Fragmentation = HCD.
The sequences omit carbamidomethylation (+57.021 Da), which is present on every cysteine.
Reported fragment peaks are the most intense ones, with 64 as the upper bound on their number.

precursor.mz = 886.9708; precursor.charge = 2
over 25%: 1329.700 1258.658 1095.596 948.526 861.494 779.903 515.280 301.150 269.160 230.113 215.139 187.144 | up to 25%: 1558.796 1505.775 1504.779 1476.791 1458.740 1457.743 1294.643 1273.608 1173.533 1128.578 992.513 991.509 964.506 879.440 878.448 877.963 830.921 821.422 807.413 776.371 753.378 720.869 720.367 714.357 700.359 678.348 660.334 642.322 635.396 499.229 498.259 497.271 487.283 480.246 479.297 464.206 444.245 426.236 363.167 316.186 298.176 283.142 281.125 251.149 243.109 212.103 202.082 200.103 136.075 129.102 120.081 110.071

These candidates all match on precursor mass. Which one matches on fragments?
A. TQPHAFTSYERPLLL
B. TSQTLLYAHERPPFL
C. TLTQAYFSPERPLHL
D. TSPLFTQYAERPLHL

TLTQAYFSPERPLHL, listed as C. b and y ions matched: 2 for A, 3 for B, 19 for C and 6 for D.

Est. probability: 0.99
Ions assigned: 110.071 (immonium H), 120.081 (immonium F), 136.075 (immonium Y), 187.144 (a2), 200.103 (int(QA)), 212.103 (int(TQ-H2O)), 215.139 (b2), 230.113 (int(TQ)), 251.149 (y2-H2O), 269.160 (y2), 283.142 (int(TQA-H2O)), 298.176 (b3-H2O), 301.150 (int(TQA)), 316.186 (b3), 363.167 (int(QAY)), 426.236 (b4-H2O), 444.245 (b4), 479.297 (y4), 497.271 (b5-H2O), 498.259 (b5-NH3), 515.280 (b5), 635.396 (y5), 660.334 (b6-H2O), 678.348 (b6), 720.367 (y12-H2O^2), 720.869 (y12-NH3^2), 779.903 (y13^2), 821.422 (b14^2), 861.494 (y7), 877.963 (parent-H2O^2), 878.448 (parent-NH3^2), 948.526 (y8), 1095.596 (y9), 1258.658 (y10), 1294.643 (b11), 1329.700 (y11), 1457.743 (y12), 1458.740 (y12+i), 1476.791 (a13), 1504.779 (b13), 1505.775 (b13+i), 1558.796 (y13)